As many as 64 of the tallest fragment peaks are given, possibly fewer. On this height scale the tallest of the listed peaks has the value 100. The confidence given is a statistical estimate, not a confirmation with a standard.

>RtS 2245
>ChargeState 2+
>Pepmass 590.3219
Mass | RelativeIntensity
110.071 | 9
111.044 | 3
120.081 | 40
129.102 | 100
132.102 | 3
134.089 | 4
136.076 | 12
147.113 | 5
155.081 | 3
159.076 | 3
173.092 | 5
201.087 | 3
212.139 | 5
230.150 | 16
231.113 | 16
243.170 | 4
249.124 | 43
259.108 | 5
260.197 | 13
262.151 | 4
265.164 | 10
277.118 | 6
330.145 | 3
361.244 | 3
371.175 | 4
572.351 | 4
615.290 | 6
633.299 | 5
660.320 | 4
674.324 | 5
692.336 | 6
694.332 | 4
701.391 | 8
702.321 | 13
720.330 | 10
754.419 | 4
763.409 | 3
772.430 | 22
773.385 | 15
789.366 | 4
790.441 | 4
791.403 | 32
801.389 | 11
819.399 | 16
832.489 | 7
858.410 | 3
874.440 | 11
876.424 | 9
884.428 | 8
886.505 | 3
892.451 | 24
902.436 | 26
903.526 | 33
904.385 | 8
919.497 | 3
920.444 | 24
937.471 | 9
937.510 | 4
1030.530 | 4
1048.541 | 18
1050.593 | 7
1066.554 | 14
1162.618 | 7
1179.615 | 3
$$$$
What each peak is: y1 (132.10); y2 (260.20); y3 (361.24); y7 (832.49); y8 (903.53); y9 (1050.59); b2 (277.12); b5 (633.30); b6 (720.33); b7 (819.40); b8 (920.44); b9 (1048.54); y2-NH3 (243.17); y8-NH3 (886.51); b2-H2O (259.11); b3-H2O (330.15); b5-H2O (615.29); b6-H2O (702.32); b7-H2O (801.39); b8-H2O (902.44); b9-H2O (1030.53); a2 (249.12); a6 (692.34); a7 (791.40); a8 (892.45); internal AE-CO (173.09); internal AE (201.09); internal TK-H2O (212.14); internal TK (230.15); imm(F) (120.08)
Sequence: EFAERSVTKL
Reliability: confident, 99%
Modified residues: none; Error: -0.2 ppm; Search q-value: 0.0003; From protein: Tropomyosin alpha-1 chain (TPM1, P09493); Neutral mass: 1178.629 Da; Stretches of unproven order: E4-R5

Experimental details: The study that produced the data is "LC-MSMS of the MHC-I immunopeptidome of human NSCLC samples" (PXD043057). The sample was sourced from Homo sapiens. The sample: material: lung tumor tissue; clinical group: non-small cell lung carcinoma; extract: MHC class I immunoprecipitation (W6/32), eluted peptides. No digest: the peptides were measured without adding a protease. These spectra were measured on orbitrap.